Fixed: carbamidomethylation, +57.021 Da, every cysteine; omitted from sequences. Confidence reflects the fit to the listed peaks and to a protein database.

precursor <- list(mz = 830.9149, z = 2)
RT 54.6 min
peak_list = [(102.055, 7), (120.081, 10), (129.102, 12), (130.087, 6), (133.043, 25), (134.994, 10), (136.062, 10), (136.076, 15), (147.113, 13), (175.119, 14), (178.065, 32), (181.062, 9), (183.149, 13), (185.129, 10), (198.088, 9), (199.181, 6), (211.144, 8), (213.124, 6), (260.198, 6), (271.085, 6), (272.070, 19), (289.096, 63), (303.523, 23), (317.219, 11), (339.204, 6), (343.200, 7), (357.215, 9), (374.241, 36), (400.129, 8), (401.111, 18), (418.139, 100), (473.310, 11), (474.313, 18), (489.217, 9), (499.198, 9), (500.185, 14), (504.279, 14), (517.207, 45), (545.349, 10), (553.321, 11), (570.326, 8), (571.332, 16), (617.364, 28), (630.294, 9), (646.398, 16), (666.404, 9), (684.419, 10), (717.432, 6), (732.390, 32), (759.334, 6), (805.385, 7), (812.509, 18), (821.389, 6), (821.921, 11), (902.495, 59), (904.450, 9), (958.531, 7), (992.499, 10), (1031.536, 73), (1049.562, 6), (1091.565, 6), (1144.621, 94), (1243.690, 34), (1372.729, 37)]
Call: CQEVLEAVDLSIER - near certain, 99%
Monoisotopic mass: 1659.8138 Da
Bonds covered: 9 of 13
Neutral mass: 1659.815 Da
Order taken from the database: C1-Q2, A7-V8, S11-E13
Ion assignments:
immonium E 102.055
a(1) 133.043
y(1) 175.119
b(2)-H2O 271.085
b(2)-NH3 272.070
b(2) 289.096
b(3)-H2O 400.129
b(3)-NH3 401.111
b(3) 418.139
a(4) 489.217
b(4)-H2O 499.198
b(4)-NH3 500.185
y(4) 504.279
b(4) 517.207
y(5) 617.364
b(5) 630.294
y(6) 732.390
b(6) 759.334
y(8) 902.495
y(9) 1031.536
y(10) 1144.621
y(11) 1243.690
y(12) 1372.729

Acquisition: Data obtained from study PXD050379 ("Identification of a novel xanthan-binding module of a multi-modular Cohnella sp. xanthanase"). Species: Cohnella sp. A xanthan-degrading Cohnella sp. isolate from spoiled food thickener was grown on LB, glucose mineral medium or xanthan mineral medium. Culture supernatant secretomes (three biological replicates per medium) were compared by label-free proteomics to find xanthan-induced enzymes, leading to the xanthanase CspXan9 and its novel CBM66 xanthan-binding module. The sample: strain: 56 VKM B-36720; genome: JAZDQE000000000; material: culture supernatant (secretome); extract: in-gel tryptic digest. Enzyme: trypsin. Which instrument and fragmentation? Q Exactive HF and HCD.